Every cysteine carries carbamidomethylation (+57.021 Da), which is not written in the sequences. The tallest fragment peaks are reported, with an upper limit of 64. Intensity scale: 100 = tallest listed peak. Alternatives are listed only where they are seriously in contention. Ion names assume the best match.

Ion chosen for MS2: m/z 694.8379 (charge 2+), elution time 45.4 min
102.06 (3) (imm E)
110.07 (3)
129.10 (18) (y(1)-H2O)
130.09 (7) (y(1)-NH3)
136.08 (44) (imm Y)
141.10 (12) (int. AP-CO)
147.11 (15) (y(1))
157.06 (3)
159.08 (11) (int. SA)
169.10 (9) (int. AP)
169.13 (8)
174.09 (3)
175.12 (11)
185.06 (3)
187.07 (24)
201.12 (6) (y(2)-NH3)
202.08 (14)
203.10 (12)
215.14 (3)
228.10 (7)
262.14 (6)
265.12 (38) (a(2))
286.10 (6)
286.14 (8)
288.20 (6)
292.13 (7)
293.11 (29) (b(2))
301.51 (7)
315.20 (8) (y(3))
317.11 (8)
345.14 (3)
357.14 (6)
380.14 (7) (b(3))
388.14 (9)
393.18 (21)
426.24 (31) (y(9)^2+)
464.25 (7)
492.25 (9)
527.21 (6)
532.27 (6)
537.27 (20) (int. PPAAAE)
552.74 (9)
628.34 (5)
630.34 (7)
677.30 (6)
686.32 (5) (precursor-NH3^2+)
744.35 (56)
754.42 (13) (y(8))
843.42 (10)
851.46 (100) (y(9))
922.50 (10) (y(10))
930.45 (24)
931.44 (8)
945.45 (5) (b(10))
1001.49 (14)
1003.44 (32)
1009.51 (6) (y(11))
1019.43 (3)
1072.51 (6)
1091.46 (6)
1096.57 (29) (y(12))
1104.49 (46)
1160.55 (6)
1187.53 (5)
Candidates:
  YESSAPPAAAEPAK - 0.99
Mods: none
Elemental formula: C61H93N15O22
Mass error: -0.5 ppm
Share of listed intensity explained: 49%
Cleavages seen: 8 of 13
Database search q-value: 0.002
Taxon: Gallus gallus
Likely also present: NSDAASVPDANEAK, 2+, precursor 694.82. Ions: b(2) 202.08, b(3) 317.11, b(4) 388.14, y(7) 744.35, y(8) 843.42, y(9) 930.45, y(10) 1001.49

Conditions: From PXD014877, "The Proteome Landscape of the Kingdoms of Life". The sample: organism: Gallus gallus; fraction: high-pH fraction 7. The peptides come from proteins digested with trypsin. Instrument and fragmentation method: Q Exactive, HCD.